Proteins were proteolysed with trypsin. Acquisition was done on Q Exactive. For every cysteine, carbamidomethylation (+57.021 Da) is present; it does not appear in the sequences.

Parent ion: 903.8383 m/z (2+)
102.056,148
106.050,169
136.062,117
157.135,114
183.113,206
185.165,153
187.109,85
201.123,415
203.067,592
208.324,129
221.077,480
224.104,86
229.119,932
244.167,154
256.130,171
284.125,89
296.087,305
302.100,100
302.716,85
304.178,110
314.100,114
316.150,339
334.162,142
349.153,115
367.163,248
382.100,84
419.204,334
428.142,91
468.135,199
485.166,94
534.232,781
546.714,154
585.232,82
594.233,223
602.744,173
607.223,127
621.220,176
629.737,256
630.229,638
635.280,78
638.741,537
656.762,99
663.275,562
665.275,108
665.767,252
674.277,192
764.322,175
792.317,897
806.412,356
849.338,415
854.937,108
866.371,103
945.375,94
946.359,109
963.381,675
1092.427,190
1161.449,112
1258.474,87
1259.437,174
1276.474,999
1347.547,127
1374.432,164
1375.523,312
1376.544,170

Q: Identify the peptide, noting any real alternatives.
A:
#1 RFDDEEGNES(ph)DVLDS (confident)

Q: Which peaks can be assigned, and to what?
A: 102.056 -> immonium E, 106.050 -> y(1), 201.123 -> int(LD-CO), 203.067 -> y(2)-H2O, 221.077 -> y(2), 229.119 -> int(LD), 304.178 -> b(2), 316.150 -> y(3)-H2O, 334.162 -> y(3), 382.100 -> int(S(ph)DV), 419.204 -> b(3), 534.232 -> b(4), 546.714 -> b(9)++, 635.280 -> a(5), 638.741 -> b(11)-H3PO4++, 663.275 -> b(5), 764.322 -> a(6), 792.317 -> b(6), 849.338 -> b(7), 945.375 -> b(8)-H2O, 946.359 -> b(8)-NH3, 963.381 -> b(8), 1092.427 -> b(9), 1161.449 -> b(10)-H3PO4, 1276.474 -> b(11)-H3PO4